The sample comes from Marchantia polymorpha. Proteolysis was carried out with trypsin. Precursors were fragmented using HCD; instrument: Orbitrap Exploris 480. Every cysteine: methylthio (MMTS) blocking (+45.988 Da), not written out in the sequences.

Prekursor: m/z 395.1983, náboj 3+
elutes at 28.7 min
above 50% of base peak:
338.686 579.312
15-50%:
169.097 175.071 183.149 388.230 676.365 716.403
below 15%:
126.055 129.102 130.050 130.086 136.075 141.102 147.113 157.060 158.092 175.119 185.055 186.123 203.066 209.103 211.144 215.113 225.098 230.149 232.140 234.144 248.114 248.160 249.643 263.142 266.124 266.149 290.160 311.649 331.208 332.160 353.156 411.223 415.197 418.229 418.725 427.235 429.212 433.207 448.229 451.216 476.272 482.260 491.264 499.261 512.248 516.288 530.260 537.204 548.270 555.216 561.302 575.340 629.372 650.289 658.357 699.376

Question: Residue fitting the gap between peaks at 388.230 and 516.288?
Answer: A residue mass of 128.059, that of glutamine (Q), matches the observed gap of 128.058.

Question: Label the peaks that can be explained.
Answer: 175.119 (y1+) | 232.140 (y2+) | 331.208 (y3+) | 388.230 (y4+) | 516.288 (y5+) | 629.372 (y6+) | 716.403 (y7+) | 427.235 (y8++) | 491.264 (y10++) | 203.066 (b2+) | 555.216 (b6+) | 158.092 (y1-NH3+) | 215.113 (y2-NH3+) | 499.261 (y5-NH3+) | 699.376 (y7-NH3+) | 418.229 (y8-H2O++) | 418.725 (y8-NH3++) | 482.260 (y10-H2O++) | 185.055 (b2-H2O+) | 537.204 (b6-H2O+) | 650.289 (b7-H2O+) | 175.071 (a2+) | 266.124 (int. GAH) | 353.156 (int. SGAH)

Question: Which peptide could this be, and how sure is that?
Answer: DSGAHSLQGVGR
Confidence in the match: 99%

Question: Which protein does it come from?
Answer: Tudor domain-containing protein (Mp_3g13850, A0AAF6B0I9), residues 1479 to 1490; number of other genes with the same peptide: 1.

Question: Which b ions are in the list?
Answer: b2 and b6.

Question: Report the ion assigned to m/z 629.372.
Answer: At m/z 629.372: y6+, corresponding to the last 6 residues (LQGVGR), charge 1+.

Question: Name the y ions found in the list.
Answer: y1, y2, y3, y4, y5, y6, y7, y8 and y10.